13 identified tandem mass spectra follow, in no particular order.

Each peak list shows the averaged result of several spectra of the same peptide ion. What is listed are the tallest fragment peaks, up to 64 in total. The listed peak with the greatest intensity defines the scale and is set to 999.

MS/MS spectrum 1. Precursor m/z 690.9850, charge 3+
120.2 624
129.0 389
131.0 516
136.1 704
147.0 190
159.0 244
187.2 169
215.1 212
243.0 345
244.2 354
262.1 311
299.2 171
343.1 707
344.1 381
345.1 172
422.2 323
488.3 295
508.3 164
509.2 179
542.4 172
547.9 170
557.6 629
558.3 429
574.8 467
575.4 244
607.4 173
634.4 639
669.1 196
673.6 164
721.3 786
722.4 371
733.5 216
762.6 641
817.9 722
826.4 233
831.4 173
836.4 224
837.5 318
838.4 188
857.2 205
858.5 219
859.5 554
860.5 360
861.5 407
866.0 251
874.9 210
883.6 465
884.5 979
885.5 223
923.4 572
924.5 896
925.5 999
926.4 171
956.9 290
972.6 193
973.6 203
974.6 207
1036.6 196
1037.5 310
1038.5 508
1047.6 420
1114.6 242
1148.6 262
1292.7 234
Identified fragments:
147.0	y1 +K
422.2	y3 +FK
634.4	y5 +PD
721.3	y6 +S
884.5	y7 +Y
1047.6	y8 +Y
1148.6	y9 +T
574.8	y9^2
1292.7	y11 +GS
762.6	y14^2 +GSS
826.4	y15^2 +Q
883.6	y16^2 +N
956.9	y17^2 +F
159.0	b2 +SA
836.4	b9
923.4	b10 +S
874.9	y16-NH3^2 or y16-H2O^2
120.2	Imm-F
136.1	Imm-Y
722.4	y6 13C
885.5	y7 13C
Best match: SAFNQGSSGSTYYSPDFKK
Probability correct: 0.99
Close rivals: nothing close

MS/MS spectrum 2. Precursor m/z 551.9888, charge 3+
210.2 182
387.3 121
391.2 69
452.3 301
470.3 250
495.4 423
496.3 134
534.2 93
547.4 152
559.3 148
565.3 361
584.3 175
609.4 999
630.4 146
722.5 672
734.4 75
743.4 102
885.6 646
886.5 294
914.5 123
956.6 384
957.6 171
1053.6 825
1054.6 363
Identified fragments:
495.4	y5
609.4	y6 +N
722.5	y7 +L
885.6	y8 +Y
956.6	y9 +A
1053.6	y10 +P
387.3	b4
914.5	b9-H2O
584.3	y11^2 or b6-NH3
496.3	y5 13C
886.5	y8 13C
957.6	y9 13C
1054.6	y10 13C
Best match: TLTATLPAYLNAL[Label:13C(6)]TGK
Probability correct: 0.99
Close rivals: nothing close

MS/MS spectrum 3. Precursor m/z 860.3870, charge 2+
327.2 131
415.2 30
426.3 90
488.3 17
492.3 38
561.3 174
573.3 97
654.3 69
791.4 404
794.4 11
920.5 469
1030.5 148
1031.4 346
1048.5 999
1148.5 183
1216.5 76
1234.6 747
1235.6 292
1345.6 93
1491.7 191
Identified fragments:
561.3	y4
791.4	y6 +TE
920.5	y7 +E
1048.5	y8 +Q
1234.6	y10 +SV
1491.7	y12 +EQ
573.3	b5
1030.5	b9
415.2	y3-H2O
1031.4	y8-NH3
1216.5	y10-H2O
1345.6	y11-NH3
654.3	b6-H2O
1235.6	y10 13C
Best match: VEEQSVQETEQEER
Probability correct: 0.99
Close rivals: nothing close

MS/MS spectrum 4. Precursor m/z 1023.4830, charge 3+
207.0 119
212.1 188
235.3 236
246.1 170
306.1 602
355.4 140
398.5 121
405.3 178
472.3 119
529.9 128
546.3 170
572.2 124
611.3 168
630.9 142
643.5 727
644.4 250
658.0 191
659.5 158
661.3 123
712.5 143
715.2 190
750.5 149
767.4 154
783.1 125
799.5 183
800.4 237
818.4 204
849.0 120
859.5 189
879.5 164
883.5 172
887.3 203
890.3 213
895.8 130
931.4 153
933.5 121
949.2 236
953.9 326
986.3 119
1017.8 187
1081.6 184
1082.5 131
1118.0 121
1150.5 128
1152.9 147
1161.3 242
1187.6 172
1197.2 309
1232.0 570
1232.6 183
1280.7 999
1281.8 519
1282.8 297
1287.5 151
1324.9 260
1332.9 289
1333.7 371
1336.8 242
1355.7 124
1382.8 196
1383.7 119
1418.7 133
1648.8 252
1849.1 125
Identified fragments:
546.3	y4
643.5	y5 +P
859.5	y7 +TD
1150.5	y10 +GYA
1336.8	y12 +DA
1648.8	y15 +ALQ
1081.6	y20^2
1232.0	y24^2
1332.9	y26^2 +TT
235.3	b2 +YA
306.1	b3 +A
405.3	b4 +V
1017.8	precursor-H2O^3
644.4	y5 13C
Best match: YAAVTTAASAEQGAQALQDAGYATDPHYAR
Probability correct: 0.90
Close rivals: nothing close

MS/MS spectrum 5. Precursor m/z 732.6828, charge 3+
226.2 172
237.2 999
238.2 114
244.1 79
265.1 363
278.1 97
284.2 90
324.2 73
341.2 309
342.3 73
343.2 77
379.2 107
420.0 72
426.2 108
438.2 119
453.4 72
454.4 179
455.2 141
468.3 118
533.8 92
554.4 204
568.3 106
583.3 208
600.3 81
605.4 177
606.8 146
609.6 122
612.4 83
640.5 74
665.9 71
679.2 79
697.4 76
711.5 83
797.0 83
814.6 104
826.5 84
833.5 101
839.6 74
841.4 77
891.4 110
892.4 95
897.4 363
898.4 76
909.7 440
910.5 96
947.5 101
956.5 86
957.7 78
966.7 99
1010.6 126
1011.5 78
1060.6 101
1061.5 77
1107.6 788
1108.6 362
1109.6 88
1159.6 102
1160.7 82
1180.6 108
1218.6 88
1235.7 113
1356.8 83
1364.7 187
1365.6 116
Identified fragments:
891.4	y6
1010.6	y7 +L[Label:13C(6)]
1107.6	y8 +P
554.4	y8^2
1235.7	y9 +Q
1364.7	y10 +E
797.0	y12^2 +DI
909.7	y14^2 +PQ
606.8	y14^3
966.7	y15^2 +N
265.1	b2 +TY
379.2	b3 +N
1218.6	y9-NH3
237.2	a2
1011.5	y7 13C
1108.6	y8 13C
1365.6	y10 13C
Best match: TYNPQDIEQPL[Label:13C(6)]YEHWEK
Probability correct: 0.99
Close rivals: nothing close

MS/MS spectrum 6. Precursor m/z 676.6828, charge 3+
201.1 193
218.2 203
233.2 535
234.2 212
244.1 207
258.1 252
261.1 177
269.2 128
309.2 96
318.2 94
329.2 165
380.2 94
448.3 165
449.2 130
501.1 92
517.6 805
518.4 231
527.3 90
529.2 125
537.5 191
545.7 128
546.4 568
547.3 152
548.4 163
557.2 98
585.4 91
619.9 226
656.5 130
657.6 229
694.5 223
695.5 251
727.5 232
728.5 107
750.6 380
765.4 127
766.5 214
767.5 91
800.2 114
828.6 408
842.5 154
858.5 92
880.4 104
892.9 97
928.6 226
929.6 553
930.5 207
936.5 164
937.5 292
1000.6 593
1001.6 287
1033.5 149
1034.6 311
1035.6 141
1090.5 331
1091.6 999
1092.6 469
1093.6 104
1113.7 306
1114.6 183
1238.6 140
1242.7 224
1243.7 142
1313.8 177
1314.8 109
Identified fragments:
585.4	y4
656.5	y5 +A
727.5	y6 +A
842.5	y7 +D
929.6	y8 +S
1000.6	y9 +A
1113.7	y10 +L
1242.7	y11 +E
1313.8	y12 +A
657.6	y12^2
750.6	y14^2 +GE
800.2	y15^2 +V
828.6	y16^2 +G
892.9	y17^2 +E
928.6	y18^2 +A
244.1	b3 +TAA
529.2	b6 +EGV
548.4	y10-H2O^2
728.5	y6 13C
930.5	y8 13C
1001.6	y9 13C
1114.6	y10 13C
1243.7	y11 13C
1314.8	y12 13C
Best match: TAAEGVGEAELASDAAYL[Label:13C(6)]KR
Probability correct: 0.99
Close rivals: nothing close

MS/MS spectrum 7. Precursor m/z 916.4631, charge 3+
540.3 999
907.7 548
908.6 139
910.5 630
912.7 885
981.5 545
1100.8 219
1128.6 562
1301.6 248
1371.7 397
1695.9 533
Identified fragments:
540.3	y4
910.5	y7 +EQI
1128.6	y9 +FA
1371.7	y12 +AGD
1695.9	y15 +PIN
912.7	y17^2 +GA
981.5	y8 or b10
Best match: SLVNQPDAVGAPINAGDFAEQIN[Deamidated]HIR
Probability correct: 0.85
Close rivals: nothing close

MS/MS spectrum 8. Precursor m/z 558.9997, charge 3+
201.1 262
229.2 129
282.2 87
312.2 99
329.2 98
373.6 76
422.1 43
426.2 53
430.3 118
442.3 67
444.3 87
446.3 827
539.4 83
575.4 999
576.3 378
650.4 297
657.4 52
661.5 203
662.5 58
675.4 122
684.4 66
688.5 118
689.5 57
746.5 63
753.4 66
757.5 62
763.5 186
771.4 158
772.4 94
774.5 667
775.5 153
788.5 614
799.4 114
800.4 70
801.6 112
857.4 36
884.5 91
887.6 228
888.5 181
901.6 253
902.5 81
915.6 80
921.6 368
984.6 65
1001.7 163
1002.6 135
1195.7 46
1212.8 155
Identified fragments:
446.3	y4
575.4	y5 +E
788.5	y7 +NV
901.6	y8 +L
1212.8	y11 +PTI
661.5	b6
774.5	b7 +I
887.6	b8 +L
444.3	b8^2
1001.7	b9 +N
229.2	y2-NH3
771.4	y7-NH3
884.5	y8-NH3
1195.7	y11-NH3
757.5	b7-NH3
984.6	b9-NH3
576.3	y5 13C
662.5	b6 13C
772.4	y7-NH3 13C
775.5	b7 13C
902.5	y8 13C
Best match: SL[Label:13C(6)]QKPTILNVETVAR
Probability correct: 0.99
Close rivals: nothing close

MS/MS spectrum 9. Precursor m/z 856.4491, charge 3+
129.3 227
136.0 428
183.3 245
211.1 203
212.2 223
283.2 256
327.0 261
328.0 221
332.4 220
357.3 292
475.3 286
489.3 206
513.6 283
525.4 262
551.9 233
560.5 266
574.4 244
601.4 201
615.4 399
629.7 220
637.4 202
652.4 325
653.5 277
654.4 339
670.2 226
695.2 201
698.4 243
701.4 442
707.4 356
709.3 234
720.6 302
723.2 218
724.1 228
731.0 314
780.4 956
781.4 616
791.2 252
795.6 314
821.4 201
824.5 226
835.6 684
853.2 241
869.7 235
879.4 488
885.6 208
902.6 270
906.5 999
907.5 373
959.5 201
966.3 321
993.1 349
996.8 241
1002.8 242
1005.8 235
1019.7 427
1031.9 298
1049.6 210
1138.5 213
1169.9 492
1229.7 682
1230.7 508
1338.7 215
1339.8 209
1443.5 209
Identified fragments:
560.5	y5
707.4	y6 +F
835.6	y7 +Q
906.5	y8 +A
1019.7	y9 +I
1229.7	y11 +PL
615.4	y11^2
966.3	y17^2
1031.9	y18^2 +M
637.4	b6
1338.7	b12
670.2	b12^2
136.0	Imm-Y
907.5	y8 13C
1230.7	y11 13C
1339.8	b12 13C
Best match: YDGGIMTPDKFLPLIAQFNLSAR
Probability correct: 0.90
Close rivals: nothing close

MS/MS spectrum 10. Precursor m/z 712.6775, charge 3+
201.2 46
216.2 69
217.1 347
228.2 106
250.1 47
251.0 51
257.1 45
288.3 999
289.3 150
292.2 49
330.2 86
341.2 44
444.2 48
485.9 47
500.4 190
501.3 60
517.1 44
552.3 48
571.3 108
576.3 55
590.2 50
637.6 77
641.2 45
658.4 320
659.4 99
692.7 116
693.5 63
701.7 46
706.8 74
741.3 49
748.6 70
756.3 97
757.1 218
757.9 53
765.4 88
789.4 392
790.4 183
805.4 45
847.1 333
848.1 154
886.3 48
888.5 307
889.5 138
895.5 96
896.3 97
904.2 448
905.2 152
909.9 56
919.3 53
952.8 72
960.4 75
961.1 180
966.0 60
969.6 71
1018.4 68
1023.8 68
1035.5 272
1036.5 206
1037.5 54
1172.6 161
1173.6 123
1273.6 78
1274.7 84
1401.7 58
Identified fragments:
288.3	y2 +IR
500.4	y4 +PD
571.3	y5 +A
658.4	y6 +S
789.4	y7 +M
888.5	y8 +V
1035.5	y9 +F
1172.6	y10 +H
1273.6	y11 +T
637.6	y11^2
1401.7	y12 +Q
765.4	y13^2 +Q
847.1	y14^2 +Y
904.2	y15^2 +N
960.4	y16^2 +L
217.1	b2 +TN[Deamidated]
330.2	b3 +L
444.2	b4 +N
756.3	y13-H2O^2
590.2	b5-NH3
706.8	precursor-H2O^3
501.3	y4 13C
659.4	y6 13C
790.4	y7 13C
889.5	y8 13C
1036.5	y9 13C
1173.6	y10 13C
Best match: TN[Deamidated]LNYQQTHFVMSAPDIR
Probability correct: 0.85
Close rivals: TNLN[Deamidated]YQQTHFVMSAPDIR 0.15
These differ only in where the modification sits.

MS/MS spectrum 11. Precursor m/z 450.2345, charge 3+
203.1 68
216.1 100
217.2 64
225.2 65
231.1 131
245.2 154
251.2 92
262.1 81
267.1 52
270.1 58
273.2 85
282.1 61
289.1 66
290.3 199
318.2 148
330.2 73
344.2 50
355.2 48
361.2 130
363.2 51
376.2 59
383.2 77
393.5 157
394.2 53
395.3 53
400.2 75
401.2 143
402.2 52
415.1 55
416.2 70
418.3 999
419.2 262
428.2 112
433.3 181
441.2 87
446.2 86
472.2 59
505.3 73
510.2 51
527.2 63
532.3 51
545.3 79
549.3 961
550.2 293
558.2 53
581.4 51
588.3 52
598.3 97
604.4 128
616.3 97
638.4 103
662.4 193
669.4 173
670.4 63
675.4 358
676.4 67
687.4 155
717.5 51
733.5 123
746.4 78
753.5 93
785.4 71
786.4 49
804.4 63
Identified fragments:
262.1	y2 +SR
361.2	y3 +V
418.3	y4 +G
549.3	y5 +M
662.4	y6 +I
733.5	y7 +A
804.4	y8 +A
216.1	b2 +SQ
446.2	b4 +TE
545.3	b5 +V
616.3	b6 +A
687.4	b7 +A
245.2	y2-NH3
400.2	y4-H2O
532.3	y5-NH3
428.2	b4-H2O
527.2	b5-H2O
598.3	b6-H2O
669.4	b7-H2O
401.2	y4-NH3 or b8^2
419.2	y4 13C
550.2	y5 13C
Best match: SQTEVAAIMGVSR
Probability correct: 0.99
Close rivals: nothing close

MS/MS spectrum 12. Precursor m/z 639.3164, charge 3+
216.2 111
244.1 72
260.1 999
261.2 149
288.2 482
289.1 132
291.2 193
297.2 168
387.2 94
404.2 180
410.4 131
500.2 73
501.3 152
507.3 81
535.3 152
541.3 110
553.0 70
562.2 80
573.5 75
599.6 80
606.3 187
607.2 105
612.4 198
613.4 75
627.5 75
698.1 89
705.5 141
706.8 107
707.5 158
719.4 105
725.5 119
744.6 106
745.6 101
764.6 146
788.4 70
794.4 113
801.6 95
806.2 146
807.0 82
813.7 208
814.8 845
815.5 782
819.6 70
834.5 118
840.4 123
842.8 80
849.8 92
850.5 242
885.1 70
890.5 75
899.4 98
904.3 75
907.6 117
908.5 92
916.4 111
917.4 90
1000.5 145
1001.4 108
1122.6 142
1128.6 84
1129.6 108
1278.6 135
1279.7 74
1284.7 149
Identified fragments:
291.2	y3 +GSK
404.2	y4 +I
535.3	y5 +M
606.3	y6 +A
725.5	y7 +L[Label:13C(6)]
840.4	y8 +D
1000.5	y9 +C[Carbamidomethyl]
1128.6	y10 +Q
1284.7	y12 +GV
706.8	y13^2 +K
764.6	y14^2 +D
814.8	y15^2 +T
288.2	b2 +TW
788.4	b7
916.4	b8 +Q
813.7	b14^2
216.2	y2-H2O
387.2	y4-NH3
260.1	a2
1001.4	y9 13C
Best match: TWTDKGVQC[Carbamidomethyl]DL[Label:13C(6)]AMIGSK
Probability correct: 0.99
Close rivals: nothing close

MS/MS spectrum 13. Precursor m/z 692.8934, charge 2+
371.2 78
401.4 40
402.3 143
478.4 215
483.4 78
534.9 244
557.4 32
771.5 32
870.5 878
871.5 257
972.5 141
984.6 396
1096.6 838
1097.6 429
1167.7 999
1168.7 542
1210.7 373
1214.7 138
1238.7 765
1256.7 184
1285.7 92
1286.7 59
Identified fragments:
402.3	y4
1214.7	y11
1285.7	y12 +A
371.2	b4
870.5	b8
1096.6	b10 +LL
1167.7	b11 +A
1238.7	b12 +A
483.4	b9-H2O^2
1210.7	a12
871.5	b8 13C
1097.6	b10 13C
1168.7	b11 13C
1286.7	y12 13C
Best match: VAEALRDDLLAAK
Probability correct: 0.99
Close rivals: nothing close

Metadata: Organism: Escherichia coli. Fragment ions were generated by HCD. Expect fragment mass errors of up to 0.5 m/z.